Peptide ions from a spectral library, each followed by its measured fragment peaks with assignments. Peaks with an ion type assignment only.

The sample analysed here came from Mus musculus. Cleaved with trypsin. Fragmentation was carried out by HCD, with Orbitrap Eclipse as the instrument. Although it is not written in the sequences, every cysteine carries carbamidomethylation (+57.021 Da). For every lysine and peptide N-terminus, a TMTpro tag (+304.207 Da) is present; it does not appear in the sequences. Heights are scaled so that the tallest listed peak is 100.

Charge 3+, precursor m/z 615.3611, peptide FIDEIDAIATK
{120.081, 13} <imm(F)>
{229.119, 9} <internal-ID>
{245.077, 11} <internal-DE>
{305.214, 10} <cleaved tag>
{451.320, 34} <y1>
{452.283, 29} <b1>
{552.369, 25} <y2>
{565.367, 31} <b2>
{605.395, 12} <y3-18>
{623.406, 39} <y3>
{680.394, 45} <b3>
{809.437, 100} <b4>
{1037.547, 33} <b6>
{1108.587, 15} <b7>
Estimated confidence: confident

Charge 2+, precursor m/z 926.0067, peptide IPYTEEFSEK
{233.128, 6} <internal-PY-28>
{261.123, 4} <internal-PY>
{305.214, 36} <cleaved tag>
{344.160, 3} <internal-PYT-18>
{360.140, 2} <internal-TEE>
{362.170, 4} <internal-PYT>
{390.304, 56} <a1>
{418.299, 100} <b1>
{451.320, 19} <y1>
{491.213, 5} <internal-PYTE>
{580.363, 12} <y2>
{620.256, 6} <internal-PYTEE>
{650.420, 2} <a3>
{667.394, 20} <y3>
{678.413, 4} <b3>
{717.359, 4} <y9^2+>
{767.327, 2} <internal-PYTEEF>
{779.463, 1} <b4>
{814.463, 18} <y4>
{908.503, 4} <b5>
{916.995, 2} <precursor-18^2+>
{943.505, 8} <y5>
{1037.550, 5} <b6>
{1054.541, 3} <y6-18>
{1072.548, 7} <y6>
{1173.596, 12} <y7>
{1184.615, 3} <b7>
{1271.656, 3} <b8>
{1336.656, 4} <y8>
{1400.685, 3} <b9>
{1415.702, 8} <y9-18>
{1433.712, 74} <y9>
Estimated confidence: confident

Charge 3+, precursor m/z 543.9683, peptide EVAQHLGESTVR
{110.071, 51} <imm(H)>
{158.093, 2} <y1-17>
{175.119, 12} <y1>
{200.103, 1} <internal-AQ>
{223.155, 5} <internal-HL-28>
{251.150, 5} <internal-HL>
{257.161, 3} <y2-17>
{266.125, 1} <internal-QH>
{274.188, 2} <y2>
{305.215, 2} <cleaved tag>
{358.208, 1} <y3-17>
{375.235, 1} <y3>
{406.262, 2} <a1>
{426.239, 1} <b5-18^2+>
{426.731, 4} <b5-17^2+>
{434.257, 20} <b1>
{435.244, 22} <b5^2+>
{440.736, 1} <y8-18^2+>
{445.241, 2} <y4-17>
{449.741, 13} <y8^2+>
{462.267, 16} <y4>
{491.786, 4} <b6^2+>
{504.766, 1} <y9-18^2+>
{505.257, 2} <y9-17^2+>
{505.331, 3} <a2>
{520.297, 2} <b7^2+>
{533.326, 30} <b2>
{537.964, 1} <precursor-18^3+>
{538.292, 5} <precursor-17^3+>
{576.368, 2} <a3>
{584.818, 3} <b8^2+>
{591.310, 6} <y5>
{598.822, 2} <y11^2+>
{604.363, 44} <b3>
{619.329, 2} <b9-18^2+>
{628.334, 2} <b9^2+>
{630.321, 4} <y6-18>
{631.305, 3} <y6-17>
{648.331, 100} <y6>
{669.853, 1} <b10-18^2+>
{704.426, 12} <a4>
{732.421, 86} <b4>
{743.404, 2} <y7-18>
{744.389, 2} <y7-17>
{761.415, 74} <y7>
{869.480, 3} <b5>
{881.448, 2} <y8-17>
{898.474, 28} <y8>
{1009.506, 3} <y9-17>
{1026.532, 7} <y9>
{1080.542, 2} <y10-17>
{1097.569, 9} <y10>
{1179.611, 2} <y11-17>
{1196.636, 4} <y11>
Estimated confidence: confident